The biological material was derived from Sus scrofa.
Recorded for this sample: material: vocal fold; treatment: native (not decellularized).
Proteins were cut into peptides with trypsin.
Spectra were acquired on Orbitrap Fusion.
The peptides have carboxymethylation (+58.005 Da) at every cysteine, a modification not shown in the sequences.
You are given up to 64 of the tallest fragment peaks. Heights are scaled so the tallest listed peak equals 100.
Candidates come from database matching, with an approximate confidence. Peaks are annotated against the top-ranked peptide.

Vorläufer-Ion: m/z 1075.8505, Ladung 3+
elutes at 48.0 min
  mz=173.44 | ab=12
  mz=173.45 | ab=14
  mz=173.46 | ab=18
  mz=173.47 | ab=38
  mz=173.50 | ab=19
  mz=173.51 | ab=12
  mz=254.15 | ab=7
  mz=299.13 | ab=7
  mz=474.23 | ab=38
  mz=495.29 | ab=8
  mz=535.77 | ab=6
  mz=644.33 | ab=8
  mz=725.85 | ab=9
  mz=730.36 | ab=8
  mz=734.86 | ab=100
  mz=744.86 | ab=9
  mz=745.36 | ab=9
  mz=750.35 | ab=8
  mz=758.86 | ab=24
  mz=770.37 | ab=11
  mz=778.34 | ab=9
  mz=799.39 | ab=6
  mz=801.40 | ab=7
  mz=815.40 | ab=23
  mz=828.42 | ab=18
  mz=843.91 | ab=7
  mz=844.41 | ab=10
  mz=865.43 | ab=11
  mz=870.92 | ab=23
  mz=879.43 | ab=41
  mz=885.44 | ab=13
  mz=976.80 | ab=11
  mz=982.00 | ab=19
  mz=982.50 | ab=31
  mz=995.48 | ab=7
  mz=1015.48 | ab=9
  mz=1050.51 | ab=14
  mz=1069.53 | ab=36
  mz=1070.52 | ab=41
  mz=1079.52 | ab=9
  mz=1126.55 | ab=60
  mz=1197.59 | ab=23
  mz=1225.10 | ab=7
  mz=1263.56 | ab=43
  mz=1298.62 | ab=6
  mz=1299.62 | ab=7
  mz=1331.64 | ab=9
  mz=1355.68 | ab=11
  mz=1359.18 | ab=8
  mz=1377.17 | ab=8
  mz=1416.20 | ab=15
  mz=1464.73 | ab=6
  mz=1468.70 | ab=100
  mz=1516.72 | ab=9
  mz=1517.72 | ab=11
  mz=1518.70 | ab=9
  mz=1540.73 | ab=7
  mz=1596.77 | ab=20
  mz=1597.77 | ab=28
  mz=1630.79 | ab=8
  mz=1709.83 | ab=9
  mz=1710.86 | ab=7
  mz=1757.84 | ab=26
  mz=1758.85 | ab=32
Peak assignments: internal PGV = 254.15, b4 = 299.13, y4 = 474.23, internal PGVLGA = 495.29, y6 = 644.33, y16-H2O²⁺ = 725.85, y16²⁺ = 734.86, b17-NH3²⁺ = 750.35, b17²⁺ = 758.86, y17²⁺ = 770.37, b9 = 778.34, b18²⁺ = 815.40, y8 = 828.42, b19²⁺ = 843.91, b20-NH3²⁺ = 870.92, b20²⁺ = 879.43, y9 = 885.44, y22²⁺ = 982.00, y22²⁺ iso1 = 982.50, y33³⁺ = 995.48, b24²⁺ = 1050.51, y11 = 1069.53, y11 iso1 = 1070.52, y12 = 1126.55, y13 = 1197.59, b14 = 1263.56, y14 = 1298.62, y14 iso1 = 1299.62, y15 = 1355.68, y30²⁺ = 1359.18, y16 = 1468.70, b17 = 1516.72, b35-NH3²⁺ = 1517.72, y18 = 1596.77, y18 iso1 = 1597.77, y19 = 1709.83, b20 = 1757.84, b20 iso1 = 1758.85
Interpretation: GPSGPP[+15.9949]GPDGNKGEPGVLGAP[+15.9949]GTAGPSGPSGLP[+15.9949]GER
ID confidence: 0.35